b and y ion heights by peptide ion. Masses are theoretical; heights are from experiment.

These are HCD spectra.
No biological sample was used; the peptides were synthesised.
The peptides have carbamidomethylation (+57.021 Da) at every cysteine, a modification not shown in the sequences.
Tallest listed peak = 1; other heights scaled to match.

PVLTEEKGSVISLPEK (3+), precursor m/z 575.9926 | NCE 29
147.113 = 0.093 <y1> | 187.108 = 0.014 <y3++> | 197.128 = 0.475 <b2> | 276.155 = 0.024 <y2> | 310.213 = 0.122 <b3>
343.708 = 0.014 <y6++> | 373.208 = 0.385 <y3> | 393.242 = 0.022 <y7++> | 399.224 = 0.017 <b7++> | 411.260 = 0.032 <b4>
427.735 = 0.015 <b8++> | 471.251 = 0.041 <b9++> | 486.292 = 0.047 <y4> | 520.785 = 0.036 <b10++> | 529.316 = 0.052 <y10++>
540.303 = 0.049 <b5> | 573.324 = 0.184 <y5> | 577.327 = 0.022 <b11++> | 593.838 = 0.089 <y11++> | 620.843 = 0.026 <b12++>
658.359 = 0.075 <y12++> | 669.345 = 0.054 <b6> | 677.385 = 0.017 <b13++> | 686.408 = 0.174 <y6> | 708.883 = 0.330 <y13++>
765.425 = 1.000 <y14++> | 785.477 = 0.045 <y7> | 797.440 = 0.020 <b7> | 814.959 = 0.279 <y15++> | 854.462 = 0.010 <b8>
872.509 = 0.037 <y8> | 929.530 = 0.129 <y9> | 941.494 = 0.021 <b9> | 1040.562 = 0.025 <b10> | 1057.625 = 0.028 <y10>
1186.668 = 0.013 <y11> | 1240.678 = 0.008 <b12>

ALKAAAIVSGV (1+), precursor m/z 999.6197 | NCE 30
185.128 = 0.060 <b2> | 262.140 = 0.034 <y3> | 313.223 = 0.103 <b3> | 361.208 = 0.045 <y4> | 384.261 = 0.391 <b4>
455.298 = 0.977 <b5> | 474.292 = 0.020 <y5> | 526.335 = 0.886 <b6> | 639.419 = 1.000 <b7> | 687.404 = 0.022 <y8>
738.487 = 0.673 <b8> | 815.499 = 0.082 <y9> | 825.519 = 0.219 <b9> | 882.541 = 0.093 <b10>

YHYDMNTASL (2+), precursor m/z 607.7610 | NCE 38
110.071 = 0.781 <imm. H> | 132.102 = 0.756 <y1> | 219.134 = 0.686 <y2> | 301.130 = 1.000 <b2> | 464.193 = 0.253 <b3>
579.220 = 0.447 <b4> | 710.260 = 0.197 <b5> | 824.303 = 0.233 <b6>

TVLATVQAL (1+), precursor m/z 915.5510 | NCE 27
132.102 = 0.129 <y1> | 201.123 = 0.799 <b2> | 203.139 = 0.063 <y2> | 314.207 = 0.949 <b3> | 331.198 = 0.714 <y3>
385.245 = 1.000 <b4> | 430.266 = 0.281 <y4> | 486.292 = 0.884 <b5> | 531.314 = 0.163 <y5> | 585.361 = 0.622 <b6>
713.419 = 0.384 <b7> | 715.435 = 0.231 <y7> | 784.456 = 0.886 <b8>

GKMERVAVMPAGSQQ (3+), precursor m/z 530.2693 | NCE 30
147.076 = 1.000 <y1> | 186.124 = 0.099 <b2> | 275.135 = 0.043 <y2> | 301.658 = 0.013 <b5++> | 317.164 = 0.014 <b3>
351.192 = 0.009 <b6++> | 362.167 = 0.011 <y3> | 386.710 = 0.043 <b7++> | 436.245 = 0.122 <b8++> | 501.765 = 0.414 <b9++>
550.291 = 0.133 <b10++> | 585.810 = 0.239 <b11++> | 587.278 = 0.076 <y6> | 602.308 = 0.011 <b5> | 614.320 = 0.322 <b12++>
657.836 = 0.193 <b13++> | 701.376 = 0.024 <b6> | 721.866 = 0.096 <b14++> | 772.413 = 0.056 <b7> | 817.387 = 0.044 <y8>
871.482 = 0.184 <b8> | 1002.522 = 0.415 <b9> | 1170.612 = 0.027 <b11> | 1227.634 = 0.016 <b12> | 1314.666 = 0.019 <b13>

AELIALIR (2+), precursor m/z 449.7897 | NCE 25
175.119 = 0.056 <y1> | 201.087 = 0.827 <b2> | 236.666 = 0.002 <y4++> | 288.203 = 0.070 <y2> | 293.208 = 0.027 <y5++>
314.171 = 0.441 <b3> | 349.750 = 0.076 <y6++> | 401.287 = 0.169 <y3> | 414.271 = 0.005 <y7++> | 427.255 = 0.045 <b4>
472.324 = 1.000 <y4> | 498.292 = 0.022 <b5> | 585.408 = 0.721 <y5> | 611.376 = 0.008 <b6> | 698.492 = 0.779 <y6>
827.535 = 0.022 <y7>

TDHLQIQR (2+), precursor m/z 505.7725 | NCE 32
175.119 = 0.137 <y1> | 217.082 = 0.036 <b2> | 303.178 = 0.092 <y2> | 354.141 = 0.369 <b3> | 397.735 = 1.000 <y6++>
416.262 = 0.148 <y3> | 455.249 = 0.189 <y7++> | 467.225 = 0.107 <b4> | 544.320 = 0.499 <y4> | 595.283 = 0.083 <b5>
657.404 = 0.515 <y5> | 708.367 = 0.045 <b6> | 794.463 = 0.117 <y6> | 836.426 = 0.020 <b7> | 909.490 = 0.015 <y7>

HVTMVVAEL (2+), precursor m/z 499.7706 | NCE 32
132.102 = 0.604 <y1> | 237.135 = 0.455 <b2> | 261.145 = 0.047 <y2> | 334.183 = 0.046 <b6++> | 338.182 = 0.154 <b3>
469.223 = 0.344 <b4> | 568.291 = 1.000 <b5> | 667.360 = 0.698 <b6> | 738.397 = 0.360 <b7> | 867.439 = 0.110 <b8>